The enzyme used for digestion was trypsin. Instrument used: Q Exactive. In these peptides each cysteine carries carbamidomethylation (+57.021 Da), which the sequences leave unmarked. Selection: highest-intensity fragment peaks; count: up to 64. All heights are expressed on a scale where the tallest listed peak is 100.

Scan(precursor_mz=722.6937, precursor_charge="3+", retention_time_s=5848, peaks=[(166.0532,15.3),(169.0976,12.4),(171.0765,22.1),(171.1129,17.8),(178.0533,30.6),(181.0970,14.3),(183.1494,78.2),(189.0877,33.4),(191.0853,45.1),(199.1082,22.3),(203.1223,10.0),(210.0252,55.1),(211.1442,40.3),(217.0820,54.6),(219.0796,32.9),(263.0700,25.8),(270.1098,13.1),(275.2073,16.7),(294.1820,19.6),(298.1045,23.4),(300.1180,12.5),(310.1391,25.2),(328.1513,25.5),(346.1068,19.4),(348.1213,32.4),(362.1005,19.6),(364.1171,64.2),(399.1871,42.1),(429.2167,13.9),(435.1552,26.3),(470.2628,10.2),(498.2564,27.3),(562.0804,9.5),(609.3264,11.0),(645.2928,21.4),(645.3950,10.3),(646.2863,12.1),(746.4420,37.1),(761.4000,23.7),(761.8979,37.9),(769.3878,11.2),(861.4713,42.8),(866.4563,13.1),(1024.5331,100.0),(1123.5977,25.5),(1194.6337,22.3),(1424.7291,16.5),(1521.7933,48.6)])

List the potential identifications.
TDM(+15.99)APLPTEAVYDTEQLKK
Match probability: 99%

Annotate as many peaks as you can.
internal AP at 169.0976, internal AV at 171.1129, internal PT-H2O at 181.0970, internal PL-CO at 183.1494, a2 at 189.0877, internal M(+15.99)A-CO at 191.0853, internal PT at 199.1082, internal PL at 211.1442, b2 at 217.0820, internal M(+15.99)A at 219.0796, internal DM(+15.99) at 263.0700, y2 at 275.2073, b3-CH4SO at 300.1180, internal PTE-H2O at 310.1391, internal PTE at 328.1513, b3-H2O at 346.1068, b3 at 364.1171, internal PTEA at 399.1871, internal M(+15.99)APL at 429.2167, b4 at 435.1552, internal PTEAV at 498.2564, internal PLPTEA at 609.3264, b6 at 645.2928, y5 at 645.3950, y6 at 746.4420, y13 2+ at 761.4000, y13 2+ M+1 at 761.8979, y7 at 861.4713, y15 2+ at 866.4563, y8 at 1024.5331, y9 at 1123.5977, y10 at 1194.6337, y12 at 1424.7291, y13 at 1521.7933

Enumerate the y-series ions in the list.
y2, y5, y6, y7, y8, y9, y10, y12, y13 and y15.

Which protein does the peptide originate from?
pyruvate dehydrogenase (acetyl-transferring) (LtaPh_1813400, A0A640KF87, Leishmania tarentolae), residues 31 to 49.